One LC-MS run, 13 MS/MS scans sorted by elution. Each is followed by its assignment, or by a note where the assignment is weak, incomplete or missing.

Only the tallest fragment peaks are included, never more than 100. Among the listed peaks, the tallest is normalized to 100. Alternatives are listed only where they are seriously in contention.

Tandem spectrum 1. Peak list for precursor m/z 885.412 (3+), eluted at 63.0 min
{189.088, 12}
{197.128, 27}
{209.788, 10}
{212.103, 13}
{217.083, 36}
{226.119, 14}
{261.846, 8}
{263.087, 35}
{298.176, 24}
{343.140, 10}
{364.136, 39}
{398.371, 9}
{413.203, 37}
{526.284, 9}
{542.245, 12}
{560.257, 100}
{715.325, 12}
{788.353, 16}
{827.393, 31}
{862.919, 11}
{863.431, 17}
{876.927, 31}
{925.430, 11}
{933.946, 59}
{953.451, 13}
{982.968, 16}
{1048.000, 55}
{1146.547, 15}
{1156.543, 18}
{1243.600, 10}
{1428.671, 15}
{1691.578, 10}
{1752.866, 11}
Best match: KKPSEGEEEAASAGGPQVNPMPVTDE, fairly confident
Calculated mass: 2653.2177 Da
Share of listed intensity explained: 81%
Protein: Cytochrome b-245 light chain (Cyba, Q61462)
Position in protein: 165-190
Peaks accounted for:
y2 263.087
y3 364.136
y5 560.257
y7 788.353
b11 1156.543
b12 1243.600
b15 1428.671
b17++ 827.393
b18 1752.866
b18++ 876.927
b19++ 933.946
b21++ 1048.000
y5-H2O 542.245
b19-NH3++ 925.430
internal SE-CO 189.088
internal PV 197.128
internal NP 212.103
internal SE 217.083
internal PQ 226.119
internal PVT 298.176
internal PVTD 413.203

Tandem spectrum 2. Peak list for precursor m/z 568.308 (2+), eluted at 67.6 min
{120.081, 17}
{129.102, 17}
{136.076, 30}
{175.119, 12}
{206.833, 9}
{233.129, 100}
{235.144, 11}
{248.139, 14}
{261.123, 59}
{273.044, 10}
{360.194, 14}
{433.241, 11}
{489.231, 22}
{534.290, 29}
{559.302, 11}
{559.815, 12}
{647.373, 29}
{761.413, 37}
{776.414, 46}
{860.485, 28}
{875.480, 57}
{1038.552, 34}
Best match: PYVEITGTAGK, fairly confident
Calculated mass: 1134.5921 Da
Share of listed intensity explained: 75%
Protein: Deoxynucleoside triphosphate triphosphohydrolase SAMHD1 (Samhd1, Q60710)
Position in protein: 438-448
Peaks accounted for:
y5 433.241
y6 534.290
y7 647.373
y8 776.414
y9 875.480
y10 1038.552
b2 261.123
b3 360.194
b4 489.231
y1-H2O 129.102
a2 233.129
p-H2O++ 559.302
immonium Y 136.076

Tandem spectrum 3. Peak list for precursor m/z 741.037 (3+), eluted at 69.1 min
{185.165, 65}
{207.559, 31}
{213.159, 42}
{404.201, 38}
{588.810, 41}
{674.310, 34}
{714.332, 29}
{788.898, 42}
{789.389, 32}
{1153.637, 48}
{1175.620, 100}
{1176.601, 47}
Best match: VLM[Oxidation]GNIGSGAEPYIKNPDSNK at M+1, tentative
Peaks accounted for:
y6 674.310
y10 1175.620
y15++ 788.898
b2 213.159
a2 185.165

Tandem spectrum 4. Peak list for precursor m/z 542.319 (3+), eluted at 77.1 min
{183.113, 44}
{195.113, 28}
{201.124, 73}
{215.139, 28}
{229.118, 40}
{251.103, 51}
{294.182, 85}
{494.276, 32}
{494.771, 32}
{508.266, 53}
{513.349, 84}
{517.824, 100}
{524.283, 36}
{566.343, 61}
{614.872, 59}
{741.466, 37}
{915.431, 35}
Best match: EVAPPPPPVEVPIRK, fairly confident
Calculated mass: 1623.9348 Da
Share of listed intensity explained: 65%
Protein: Chromodomain-helicase-DNA-binding protein 4 (Chd4, Q6PDQ2)
Position in protein: 238-252
Peaks accounted for:
y4 513.349
y6 741.466
y9++ 517.824
y10++ 566.343
y11++ 614.872
b2 229.118
a2 201.124
internal PP 195.113
internal PPV 294.182

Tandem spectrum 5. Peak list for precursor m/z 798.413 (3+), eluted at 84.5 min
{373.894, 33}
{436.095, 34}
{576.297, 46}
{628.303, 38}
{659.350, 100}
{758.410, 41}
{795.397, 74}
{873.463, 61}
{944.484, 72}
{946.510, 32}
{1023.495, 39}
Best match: TFHLEPQVQAAQVADVPATSQR, tentative
Peaks accounted for:
y6 659.350
y7 758.410
y9 944.484
b5 628.303
b10++ 576.297

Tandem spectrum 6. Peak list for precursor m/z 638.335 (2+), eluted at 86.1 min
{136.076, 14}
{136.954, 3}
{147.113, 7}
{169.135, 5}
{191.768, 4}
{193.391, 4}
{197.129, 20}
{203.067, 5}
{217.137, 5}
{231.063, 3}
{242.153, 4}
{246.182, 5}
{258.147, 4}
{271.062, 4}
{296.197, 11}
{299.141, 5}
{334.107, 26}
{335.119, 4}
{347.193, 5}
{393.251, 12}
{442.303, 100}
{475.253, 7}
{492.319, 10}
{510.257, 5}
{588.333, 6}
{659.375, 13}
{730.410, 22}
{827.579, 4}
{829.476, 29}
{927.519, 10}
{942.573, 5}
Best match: SDMIVAAIQAEK, confident
Calculated mass: 1274.6540 Da
Share of listed intensity explained: 37%
Peaks accounted for:
y1 147.113
y3 347.193
y4 475.253
y5 588.333
y6 659.375
y7 730.410
y8 829.476
y9 942.573
b2 203.067
b3 334.107
y2-H2O 258.147
internal VAA 242.153

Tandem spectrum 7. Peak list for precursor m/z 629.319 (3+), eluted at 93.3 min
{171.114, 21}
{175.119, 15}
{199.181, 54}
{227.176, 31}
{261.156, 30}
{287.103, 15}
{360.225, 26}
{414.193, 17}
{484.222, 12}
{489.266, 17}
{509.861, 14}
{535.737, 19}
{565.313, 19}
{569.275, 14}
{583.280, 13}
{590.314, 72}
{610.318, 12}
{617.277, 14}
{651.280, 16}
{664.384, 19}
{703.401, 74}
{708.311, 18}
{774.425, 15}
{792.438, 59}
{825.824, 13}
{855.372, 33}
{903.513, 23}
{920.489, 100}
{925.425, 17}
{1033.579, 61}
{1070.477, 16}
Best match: GGGDVHQGFQSLLTEVNK, confident
Calculated mass: 1884.9330 Da
Share of listed intensity explained: 52%
Peaks accounted for:
y2 261.156
y3 360.225
y4 489.266
y5 590.314
y6 703.401
y8 903.513
b4 287.103
b7 651.280
b8 708.311
b9 855.372
b11 1070.477
b11++ 535.737
b12-H2O++ 583.280
internal LL-CO 199.181
internal LL 227.176

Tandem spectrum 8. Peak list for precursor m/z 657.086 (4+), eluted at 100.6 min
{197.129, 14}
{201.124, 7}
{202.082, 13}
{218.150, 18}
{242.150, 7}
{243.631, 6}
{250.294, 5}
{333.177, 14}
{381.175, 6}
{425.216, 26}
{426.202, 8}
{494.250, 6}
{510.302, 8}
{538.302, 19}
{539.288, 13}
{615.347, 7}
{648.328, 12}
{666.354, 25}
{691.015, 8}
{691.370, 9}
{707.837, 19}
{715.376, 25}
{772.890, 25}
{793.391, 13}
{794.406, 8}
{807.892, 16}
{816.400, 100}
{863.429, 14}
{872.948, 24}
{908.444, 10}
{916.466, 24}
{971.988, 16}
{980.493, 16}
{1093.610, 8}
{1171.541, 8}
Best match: unknown

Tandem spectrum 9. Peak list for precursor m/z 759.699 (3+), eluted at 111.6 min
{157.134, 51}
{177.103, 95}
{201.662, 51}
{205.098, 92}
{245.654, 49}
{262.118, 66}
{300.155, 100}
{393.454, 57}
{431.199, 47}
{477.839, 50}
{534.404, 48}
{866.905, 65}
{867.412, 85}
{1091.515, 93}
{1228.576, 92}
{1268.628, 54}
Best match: ALDMIFSAAQHSNAAIAEMER at M+1, fairly confident
Calculated mass: 2275.0725 Da
Share of listed intensity explained: 49%
Protein: FYVE, RhoGEF and PH domain-containing protein 2 (Fgd2, Q8BY35)
Position in protein: 276-296
Peaks accounted for:
y10 1091.515
y11 1228.576
y16++ 866.905
b3 300.155
b4 431.199
a2 157.134
y16++ iso1 867.412

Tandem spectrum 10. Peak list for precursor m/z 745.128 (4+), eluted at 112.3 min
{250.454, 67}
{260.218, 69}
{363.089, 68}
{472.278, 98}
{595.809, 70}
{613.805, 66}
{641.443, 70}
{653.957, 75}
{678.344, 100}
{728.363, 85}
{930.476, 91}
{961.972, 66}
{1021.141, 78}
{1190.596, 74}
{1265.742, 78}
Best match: VAHDSSKDSVTVFVSNLPYSIEEPEVK at M+1, tentative
Peaks accounted for:
y4 472.278
y8 930.476
y10 1190.596
b12++ 613.805
b14-NH3++ 728.363

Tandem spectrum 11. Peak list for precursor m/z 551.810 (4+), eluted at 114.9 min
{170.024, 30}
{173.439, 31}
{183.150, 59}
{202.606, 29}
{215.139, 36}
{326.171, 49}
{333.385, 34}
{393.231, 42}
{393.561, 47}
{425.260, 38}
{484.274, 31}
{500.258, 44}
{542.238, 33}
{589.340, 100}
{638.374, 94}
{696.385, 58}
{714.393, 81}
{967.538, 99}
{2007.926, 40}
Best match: KGQWLTLEAPLDTINVHLR, fairly confident
Calculated mass: 2203.2113 Da
Share of listed intensity explained: 69%
Protein: Lysosomal alpha-glucosidase (Gaa, P70699)
Position in protein: 802-820
Peaks accounted for:
y3 425.260
y5 638.374
y8 967.538
y8++ 484.274
y10++ 589.340
y10+++ 393.231
b4 500.258
b6 714.393
b6-H2O 696.385
internal LT 215.139
internal PLD 326.171

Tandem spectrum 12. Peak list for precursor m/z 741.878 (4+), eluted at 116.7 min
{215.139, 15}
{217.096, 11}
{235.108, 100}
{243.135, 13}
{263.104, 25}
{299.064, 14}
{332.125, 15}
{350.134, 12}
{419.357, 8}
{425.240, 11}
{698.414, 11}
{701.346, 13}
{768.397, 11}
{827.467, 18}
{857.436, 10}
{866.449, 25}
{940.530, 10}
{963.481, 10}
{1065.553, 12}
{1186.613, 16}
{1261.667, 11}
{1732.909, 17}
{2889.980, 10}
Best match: DFSLELEVNGKPVTSDEYLEHSLTLK at M+1, fairly confident
Calculated mass: 2962.4811 Da
Share of listed intensity explained: 74%
Protein: Guanylate-binding protein 2 (Gbp2, Q9Z0E6)
Position in protein: 182-207
Peaks accounted for:
y6 698.414
y7 827.467
y8 940.530
y13++ 768.397
y15++ 866.449
y19++ 1065.553
y21++ 1186.613
b2 263.104
b3 350.134
b3-H2O 332.125
b16-H2O++ 857.436
a2 235.108
internal LT 215.139
internal LE 243.135

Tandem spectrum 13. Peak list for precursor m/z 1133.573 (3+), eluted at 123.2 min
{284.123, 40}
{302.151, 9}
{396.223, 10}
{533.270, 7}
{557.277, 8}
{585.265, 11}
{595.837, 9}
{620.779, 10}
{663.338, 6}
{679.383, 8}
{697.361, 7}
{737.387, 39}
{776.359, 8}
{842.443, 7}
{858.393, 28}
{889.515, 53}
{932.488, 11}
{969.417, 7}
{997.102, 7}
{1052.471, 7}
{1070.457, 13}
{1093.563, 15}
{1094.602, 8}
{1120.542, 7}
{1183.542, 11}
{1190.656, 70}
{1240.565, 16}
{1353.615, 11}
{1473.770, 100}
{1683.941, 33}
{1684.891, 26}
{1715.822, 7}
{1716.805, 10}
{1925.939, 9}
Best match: SQGEKEM[Oxidation]YTLGITNFPIPGEPGFPLNAIYAK, fairly confident
Calculated mass: 3397.6904 Da
Share of listed intensity explained: 81%
Protein: Actin-related protein 2/3 complex subunit 3 (Arpc3, Q9JM76)
Position in protein: 89-119
Peaks accounted for:
y6 679.383
y8 889.515
y11 1190.656
y11++ 595.837
y14 1473.770
y14++ 737.387
y16 1683.941
y16++ 842.443
b8 969.417
b9 1070.457
b10 1183.542
b11 1240.565
b11++ 620.779
b12 1353.615
b15 1715.822
b15++ 858.393
b17 1925.939
b14-NH3++ 776.359
internal PGE 284.123
internal PGF 302.151
internal PLNA 396.223
internal PGEPGF 585.265

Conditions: The sample was obtained from Mus musculus. Proteolysis: trypsin. Run on Orbitrap Exploris 480, fragmented with HCD.